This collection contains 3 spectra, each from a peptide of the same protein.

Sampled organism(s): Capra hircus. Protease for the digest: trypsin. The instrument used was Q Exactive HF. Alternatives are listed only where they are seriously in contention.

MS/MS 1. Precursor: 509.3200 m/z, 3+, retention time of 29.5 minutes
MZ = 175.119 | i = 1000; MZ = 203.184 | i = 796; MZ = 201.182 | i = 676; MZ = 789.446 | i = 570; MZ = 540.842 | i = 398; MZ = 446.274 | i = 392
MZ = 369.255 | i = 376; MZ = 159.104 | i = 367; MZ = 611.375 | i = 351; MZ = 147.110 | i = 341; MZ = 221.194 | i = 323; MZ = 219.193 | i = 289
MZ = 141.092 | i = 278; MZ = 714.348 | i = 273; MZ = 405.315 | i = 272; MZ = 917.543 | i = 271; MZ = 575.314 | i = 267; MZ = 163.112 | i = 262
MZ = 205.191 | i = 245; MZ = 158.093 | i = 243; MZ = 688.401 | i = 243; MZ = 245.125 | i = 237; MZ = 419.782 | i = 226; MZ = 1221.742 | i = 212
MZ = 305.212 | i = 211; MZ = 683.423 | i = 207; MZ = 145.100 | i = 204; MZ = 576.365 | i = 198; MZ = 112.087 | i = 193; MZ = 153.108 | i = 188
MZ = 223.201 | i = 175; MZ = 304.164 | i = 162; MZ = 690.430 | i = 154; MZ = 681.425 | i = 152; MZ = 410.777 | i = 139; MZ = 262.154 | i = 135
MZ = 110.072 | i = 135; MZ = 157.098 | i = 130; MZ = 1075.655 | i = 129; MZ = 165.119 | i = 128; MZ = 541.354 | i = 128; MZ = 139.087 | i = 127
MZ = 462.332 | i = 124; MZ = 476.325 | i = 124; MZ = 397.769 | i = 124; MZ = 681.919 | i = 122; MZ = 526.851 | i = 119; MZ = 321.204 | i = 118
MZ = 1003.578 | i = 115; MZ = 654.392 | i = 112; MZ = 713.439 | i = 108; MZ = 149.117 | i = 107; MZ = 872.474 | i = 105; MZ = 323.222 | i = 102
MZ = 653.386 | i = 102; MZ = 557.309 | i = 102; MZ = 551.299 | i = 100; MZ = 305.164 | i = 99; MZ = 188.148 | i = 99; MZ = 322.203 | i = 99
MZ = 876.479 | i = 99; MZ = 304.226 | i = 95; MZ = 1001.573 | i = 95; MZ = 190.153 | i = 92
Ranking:
* (+304.21)-K(+304.21)TLEAISR: near certain
Ion assignments:
m/z 175.119: y1
m/z 789.446: y7
m/z 540.842: b4(2+)
m/z 446.274: y4
m/z 369.255: b1(2+)
m/z 575.314: y5
m/z 158.093: y1-NH3
m/z 688.401: y6
m/z 245.125: y2-NH3
m/z 419.782: b2(2+)
m/z 305.212: tag ion
m/z 576.365: b5(2+)
m/z 112.087: imm. R-NH3
m/z 410.777: b2-H2O(2+)
m/z 262.154: y2
m/z 476.325: b3(2+)
m/z 557.309: y5-H2O

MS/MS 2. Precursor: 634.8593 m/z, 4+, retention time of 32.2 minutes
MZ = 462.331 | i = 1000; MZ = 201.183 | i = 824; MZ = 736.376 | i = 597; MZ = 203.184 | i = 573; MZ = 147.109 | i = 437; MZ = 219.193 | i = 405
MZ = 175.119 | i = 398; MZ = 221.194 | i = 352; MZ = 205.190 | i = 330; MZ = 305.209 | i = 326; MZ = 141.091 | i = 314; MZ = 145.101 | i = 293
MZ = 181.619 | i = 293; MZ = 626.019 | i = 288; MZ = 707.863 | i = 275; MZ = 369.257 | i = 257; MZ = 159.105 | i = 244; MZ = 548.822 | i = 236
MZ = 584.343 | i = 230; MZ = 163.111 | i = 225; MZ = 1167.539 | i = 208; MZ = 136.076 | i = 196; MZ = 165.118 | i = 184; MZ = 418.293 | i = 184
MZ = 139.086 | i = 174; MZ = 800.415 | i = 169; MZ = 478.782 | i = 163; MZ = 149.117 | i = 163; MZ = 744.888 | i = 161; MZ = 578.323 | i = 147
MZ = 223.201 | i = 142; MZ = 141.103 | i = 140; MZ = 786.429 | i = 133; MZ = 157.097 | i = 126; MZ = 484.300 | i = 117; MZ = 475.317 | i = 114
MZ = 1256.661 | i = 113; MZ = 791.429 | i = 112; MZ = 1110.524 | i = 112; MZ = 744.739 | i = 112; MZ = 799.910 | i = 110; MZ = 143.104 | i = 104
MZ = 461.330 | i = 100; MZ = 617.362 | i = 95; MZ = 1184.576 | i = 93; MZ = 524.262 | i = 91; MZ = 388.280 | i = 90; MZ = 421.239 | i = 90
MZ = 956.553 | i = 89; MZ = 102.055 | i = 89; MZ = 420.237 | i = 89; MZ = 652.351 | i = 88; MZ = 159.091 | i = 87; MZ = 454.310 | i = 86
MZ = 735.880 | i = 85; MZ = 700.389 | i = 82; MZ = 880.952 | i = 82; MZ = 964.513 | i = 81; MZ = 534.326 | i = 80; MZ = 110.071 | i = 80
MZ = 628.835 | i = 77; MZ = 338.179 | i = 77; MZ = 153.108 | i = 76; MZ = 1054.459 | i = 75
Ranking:
* (+304.21)-K(+304.21)TEEAIGQDK(+304.21)WYR: near certain
Ion assignments:
m/z 175.119: y1
m/z 305.209: tag ion
m/z 369.257: b1(2+)
m/z 548.822: b4(2+)
m/z 584.343: b5(2+)
m/z 136.076: imm. Y
m/z 478.782: y4(2+)
m/z 484.300: b3(2+)
m/z 1256.661: y7
m/z 524.262: y3
m/z 956.553: y4
m/z 102.055: imm. E
m/z 159.091: imm. W
m/z 628.835: y7(2+)
m/z 338.179: y2

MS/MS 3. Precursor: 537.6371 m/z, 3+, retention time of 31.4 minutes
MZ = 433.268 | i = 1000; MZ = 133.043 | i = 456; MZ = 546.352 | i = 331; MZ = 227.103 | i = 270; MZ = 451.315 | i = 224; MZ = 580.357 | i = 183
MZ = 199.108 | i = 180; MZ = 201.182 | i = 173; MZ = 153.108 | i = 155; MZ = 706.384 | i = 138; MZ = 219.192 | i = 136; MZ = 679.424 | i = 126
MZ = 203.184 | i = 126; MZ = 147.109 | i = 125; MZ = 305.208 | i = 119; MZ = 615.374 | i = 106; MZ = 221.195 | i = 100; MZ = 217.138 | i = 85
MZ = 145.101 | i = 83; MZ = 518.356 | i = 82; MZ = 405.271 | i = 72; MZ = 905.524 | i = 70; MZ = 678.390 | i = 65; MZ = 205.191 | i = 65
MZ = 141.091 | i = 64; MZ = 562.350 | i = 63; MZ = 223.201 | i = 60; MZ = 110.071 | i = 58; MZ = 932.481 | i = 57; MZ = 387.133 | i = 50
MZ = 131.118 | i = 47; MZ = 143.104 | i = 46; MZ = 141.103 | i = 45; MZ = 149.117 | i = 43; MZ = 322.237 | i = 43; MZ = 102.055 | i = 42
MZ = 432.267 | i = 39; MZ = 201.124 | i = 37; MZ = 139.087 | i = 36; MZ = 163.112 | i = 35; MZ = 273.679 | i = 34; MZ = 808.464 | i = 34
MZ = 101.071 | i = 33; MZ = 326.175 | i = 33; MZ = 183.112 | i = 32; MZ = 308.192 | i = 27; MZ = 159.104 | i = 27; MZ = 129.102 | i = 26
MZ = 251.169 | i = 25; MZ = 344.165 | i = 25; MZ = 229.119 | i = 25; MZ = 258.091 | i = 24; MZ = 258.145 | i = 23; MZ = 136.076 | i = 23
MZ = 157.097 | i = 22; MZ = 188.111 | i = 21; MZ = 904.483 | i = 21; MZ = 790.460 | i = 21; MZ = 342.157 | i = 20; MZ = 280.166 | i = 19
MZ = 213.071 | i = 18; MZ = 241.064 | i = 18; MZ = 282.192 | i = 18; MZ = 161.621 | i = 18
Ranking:
* (+304.21)-QIC(+57.02)PEVEK(+304.21): near certain
Ion assignments:
m/z 433.268: b1
m/z 133.043: imm. C(cam)
m/z 546.352: b2
m/z 227.103: internal PE
m/z 451.315: y1
m/z 580.357: y2
m/z 199.108: internal PE-CO
m/z 706.384: b3
m/z 679.424: y3
m/z 305.208: tag ion
m/z 518.356: a2
m/z 405.271: a1
m/z 905.524: y5
m/z 678.390: a3
m/z 562.350: y2-H2O
m/z 932.481: b5
m/z 387.133: internal C(+57.02)PE
m/z 102.055: imm. E
m/z 808.464: y4
m/z 101.071: imm. Q
m/z 229.119: internal EV
m/z 258.091: internal C(+57.02)P
m/z 904.483: a5
m/z 790.460: y4-H2O

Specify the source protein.
Medium-chain acyl-CoA ligase ACSF2, mitochondrial (ACSF2, A0A8C2SDH4).

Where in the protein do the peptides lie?
QICPEVEK (226-233), KTLEAISR (374-381), KTEEAIGQDKWYR (512-524).

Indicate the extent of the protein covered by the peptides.
That is 29 of 649 residues, so 4%.